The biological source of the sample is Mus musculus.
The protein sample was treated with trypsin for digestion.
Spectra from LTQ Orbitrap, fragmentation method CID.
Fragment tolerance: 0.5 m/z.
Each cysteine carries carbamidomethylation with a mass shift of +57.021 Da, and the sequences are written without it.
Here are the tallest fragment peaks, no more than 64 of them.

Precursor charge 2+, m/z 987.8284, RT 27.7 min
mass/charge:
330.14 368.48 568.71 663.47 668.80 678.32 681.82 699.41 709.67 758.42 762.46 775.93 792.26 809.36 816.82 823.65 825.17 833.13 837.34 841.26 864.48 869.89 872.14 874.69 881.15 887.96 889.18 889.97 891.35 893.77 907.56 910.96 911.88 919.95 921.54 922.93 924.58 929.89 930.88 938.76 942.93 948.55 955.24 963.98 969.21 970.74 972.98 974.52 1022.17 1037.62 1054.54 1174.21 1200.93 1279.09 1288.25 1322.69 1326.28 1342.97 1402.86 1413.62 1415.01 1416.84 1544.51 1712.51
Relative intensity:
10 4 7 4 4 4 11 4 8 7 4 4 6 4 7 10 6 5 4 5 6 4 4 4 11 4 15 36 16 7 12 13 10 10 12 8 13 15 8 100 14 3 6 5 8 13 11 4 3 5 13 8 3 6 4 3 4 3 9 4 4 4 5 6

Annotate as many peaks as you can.
762.46: y6 | 792.26: b6 | 816.82: y12++ | 891.35: y7 | 938.76: precursor-H3PO4++ | 1037.62: y8-NH3 | 1054.54: y8

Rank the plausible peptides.
(+42.01)-ADNS(+79.97)S(+79.97)DEYEEDNKEK
P(correct): 98%

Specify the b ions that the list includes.
b6.

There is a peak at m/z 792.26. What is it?
The peak at m/z 792.26 belongs to b6, i.e. the first 6 residues (ADNSSD), charge 1+.

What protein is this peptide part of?
Intraflagellar transport protein 46 homolog (Ift46, Q9DB07), residues 2 to 16.